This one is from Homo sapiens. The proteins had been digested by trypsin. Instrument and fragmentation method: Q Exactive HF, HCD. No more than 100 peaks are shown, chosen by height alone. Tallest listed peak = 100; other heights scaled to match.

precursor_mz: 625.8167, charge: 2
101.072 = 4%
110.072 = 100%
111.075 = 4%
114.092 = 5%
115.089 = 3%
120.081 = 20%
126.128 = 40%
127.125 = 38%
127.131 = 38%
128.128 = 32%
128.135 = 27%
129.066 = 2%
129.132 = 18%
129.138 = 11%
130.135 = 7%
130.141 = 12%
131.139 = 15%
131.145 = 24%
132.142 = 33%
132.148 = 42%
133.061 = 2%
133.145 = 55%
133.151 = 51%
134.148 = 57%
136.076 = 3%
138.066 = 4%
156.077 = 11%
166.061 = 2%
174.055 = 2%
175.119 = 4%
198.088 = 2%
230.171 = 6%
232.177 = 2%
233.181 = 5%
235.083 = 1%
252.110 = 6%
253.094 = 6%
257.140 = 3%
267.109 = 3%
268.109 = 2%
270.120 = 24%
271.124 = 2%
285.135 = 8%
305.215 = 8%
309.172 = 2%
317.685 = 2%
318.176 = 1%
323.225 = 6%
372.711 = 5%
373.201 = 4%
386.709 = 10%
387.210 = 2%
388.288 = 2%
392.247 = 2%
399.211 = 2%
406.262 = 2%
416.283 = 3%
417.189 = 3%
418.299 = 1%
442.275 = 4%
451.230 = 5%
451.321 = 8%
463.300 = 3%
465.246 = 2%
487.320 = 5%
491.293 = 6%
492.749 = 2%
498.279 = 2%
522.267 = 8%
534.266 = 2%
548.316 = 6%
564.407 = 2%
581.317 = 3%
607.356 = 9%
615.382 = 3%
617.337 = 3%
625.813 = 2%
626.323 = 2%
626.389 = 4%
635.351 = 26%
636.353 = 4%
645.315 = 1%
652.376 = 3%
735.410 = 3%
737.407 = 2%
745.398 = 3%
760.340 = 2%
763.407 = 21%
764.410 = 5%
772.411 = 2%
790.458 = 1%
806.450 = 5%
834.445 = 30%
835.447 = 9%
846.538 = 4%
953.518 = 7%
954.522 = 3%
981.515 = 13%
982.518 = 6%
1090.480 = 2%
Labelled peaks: {"270.120": "y2 +HN", "417.189": "y3 +F", "760.340": "y7", "491.293": "b1 +[TMTpro]-W", "548.316": "b2 +G", "635.351": "b3 +S", "763.407": "b4 +Q", "834.445": "b5 +A", "981.515": "b6 +F", "252.110": "y2-H2O", "253.094": "y2-NH3", "617.337": "b3-H2O", "745.398": "b4-H2O", "463.300": "a1", "607.356": "a3", "735.410": "a4", "806.450": "a5", "953.518": "a6", "625.813": "precursor++", "257.140": "internal-FH-CO", "285.135": "internal-FH", "101.072": "Imm-Q", "110.072": "Imm-H", "120.081": "Imm-F", "305.215": "cleaved tag", "126.128": "tag reporter", "127.125": "tag reporter", "127.131": "tag reporter", "128.128": "tag reporter", "128.135": "tag reporter", "129.132": "tag reporter", "129.138": "tag reporter", "130.135": "tag reporter", "130.141": "tag reporter", "131.139": "tag reporter", "131.145": "tag reporter", "132.142": "tag reporter", "132.148": "tag reporter", "133.145": "tag reporter", "133.151": "tag reporter", "134.148": "tag reporter", "111.075": "Imm-H isotope", "271.124": "y2 isotope", "636.353": "b3 isotope", "764.410": "b4 isotope", "835.447": "b5 isotope", "954.522": "a6 isotope", "982.518": "b6 isotope"}
Candidate sequences:
- [TMTpro]-WGSQAFHN, 98%
Modifications: a TMTpro tag on the N-terminus
Elemental formula: C51[13C]7H80N14[15N]2O15
Bond coverage: 6 of 7
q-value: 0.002
Source protein: Cytoplasmic aconitate hydratase (ACO1, P21399)
Taxon: Homo sapiens
Termini: one end was not made by the enzyme